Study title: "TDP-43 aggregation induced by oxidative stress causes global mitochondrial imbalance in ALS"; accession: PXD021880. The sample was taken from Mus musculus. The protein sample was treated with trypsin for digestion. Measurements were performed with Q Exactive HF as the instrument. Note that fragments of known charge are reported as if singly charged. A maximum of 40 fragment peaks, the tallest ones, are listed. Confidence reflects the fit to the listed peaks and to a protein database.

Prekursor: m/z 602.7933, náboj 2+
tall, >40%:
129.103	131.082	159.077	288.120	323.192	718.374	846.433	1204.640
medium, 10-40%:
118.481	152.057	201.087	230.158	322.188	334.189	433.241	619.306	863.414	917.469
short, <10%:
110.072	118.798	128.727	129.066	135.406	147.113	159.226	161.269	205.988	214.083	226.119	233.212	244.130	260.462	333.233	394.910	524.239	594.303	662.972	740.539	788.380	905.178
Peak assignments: y1 147.113, y4 433.241, y6 619.306, y7 718.374, y9 846.433, y10 917.469, b2 159.077, b3 288.120, y1-H2O 129.103, a2 131.082, internal-AG 129.066, internal-AE 201.087
Peptide: SAEAGAVGEAQSK
Assignment confidence: 99%
Next best: none found
Chemical formula: C48H81N15O21; Precursor error: -0.9 ppm; Source protein: ATP-dependent RNA helicase DHX29 (Dhx29, Q6PGC1); Protein positions: 27-39; Neutral mass: 1203.572 Da; Order taken from the database: S1-A2, G5-A6, G8-E9, A10-S12